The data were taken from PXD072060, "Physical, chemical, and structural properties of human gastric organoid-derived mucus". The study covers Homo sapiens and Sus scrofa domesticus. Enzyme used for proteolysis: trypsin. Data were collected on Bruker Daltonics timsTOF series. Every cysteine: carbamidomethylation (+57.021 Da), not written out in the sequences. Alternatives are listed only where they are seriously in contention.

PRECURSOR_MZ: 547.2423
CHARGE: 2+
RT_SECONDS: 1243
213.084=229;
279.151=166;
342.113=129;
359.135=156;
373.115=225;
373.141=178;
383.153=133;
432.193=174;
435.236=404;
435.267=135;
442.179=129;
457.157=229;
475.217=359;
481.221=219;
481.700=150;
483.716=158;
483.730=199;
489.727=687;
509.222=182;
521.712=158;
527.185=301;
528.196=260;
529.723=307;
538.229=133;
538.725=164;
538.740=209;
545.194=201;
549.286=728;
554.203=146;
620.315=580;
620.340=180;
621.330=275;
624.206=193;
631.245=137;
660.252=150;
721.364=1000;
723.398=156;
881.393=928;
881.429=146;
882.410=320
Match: DPCTANPYR
Est. probability: 99%
Calculated mass: 1092.4658 Da | Precursor error: +3.8 ppm | Intensity explained: 55% | Cleavages seen: 6 of 8 | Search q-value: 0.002 | Order not shown by the fragments: P7-R9
Identified fragments: 213.084 [b2], 373.115 [b3], 432.193 [y7-18(2+)], 435.236 [y3], 481.221 [y8-17(2+)], 489.727 [y8(2+)], 527.185 [b5-18], 538.229 [p-18(2+)], 538.725 [p-17(2+)], 545.194 [b5], 549.286 [y4], 620.315 [y5], 721.364 [y6], 881.393 [y7]